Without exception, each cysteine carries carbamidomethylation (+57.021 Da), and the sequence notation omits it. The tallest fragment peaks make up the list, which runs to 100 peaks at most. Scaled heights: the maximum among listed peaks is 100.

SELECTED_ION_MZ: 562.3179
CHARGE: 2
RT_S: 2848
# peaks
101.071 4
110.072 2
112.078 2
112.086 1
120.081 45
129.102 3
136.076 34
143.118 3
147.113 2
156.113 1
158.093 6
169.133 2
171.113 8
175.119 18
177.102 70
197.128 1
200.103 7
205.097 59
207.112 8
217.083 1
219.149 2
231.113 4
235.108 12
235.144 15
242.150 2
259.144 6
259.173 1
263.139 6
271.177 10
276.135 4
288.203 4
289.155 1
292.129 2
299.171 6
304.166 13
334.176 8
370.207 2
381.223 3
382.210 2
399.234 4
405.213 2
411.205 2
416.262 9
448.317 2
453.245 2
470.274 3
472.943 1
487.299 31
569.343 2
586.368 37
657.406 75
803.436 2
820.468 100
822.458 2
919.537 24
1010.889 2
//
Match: GFVYAVAQIR 99%
Mods: none
Formula: C53H82N14O13
Theoretical neutral mass: 1122.6186 Da
Mass error: +2.4 ppm
Explained intensity: 93%
Bond coverage: 8 of 9
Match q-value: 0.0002
Residues the ladder does not order: G1-F2
Assigned peaks: imm(Q) at 101.07, imm(R-NH3) at 112.09, imm(F) at 120.08, imm(Y) at 136.08, internal-AV-CO at 143.12, y1-NH3 at 158.09, internal-AV at 171.11, y1 at 175.12, a2 at 177.10, internal-AQ at 200.10, b2 at 205.10, internal-YA-CO at 207.11, internal-YA at 235.11, internal-VY-CO at 235.14, internal-QI at 242.15, internal-VY at 263.14, y2-NH3 at 271.18, y2 at 288.20, internal-VAQ at 299.17, b3 at 304.17, internal-VYA at 334.18, internal-AVAQ at 370.21, y3-NH3 at 399.23, internal-YAVA at 405.21, y3 at 416.26, y4-NH3 at 470.27, y4 at 487.30, y5-NH3 at 569.34, y5 at 586.37, y6 at 657.41, y7-NH3 at 803.44, y7 at 820.47, y8 at 919.54

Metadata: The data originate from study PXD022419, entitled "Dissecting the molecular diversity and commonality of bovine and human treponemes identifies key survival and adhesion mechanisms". Recorded for this sample: organism: Treponema pedis; material: cell pellet. The protease used was trypsin. Acquisition instrument: Q Exactive.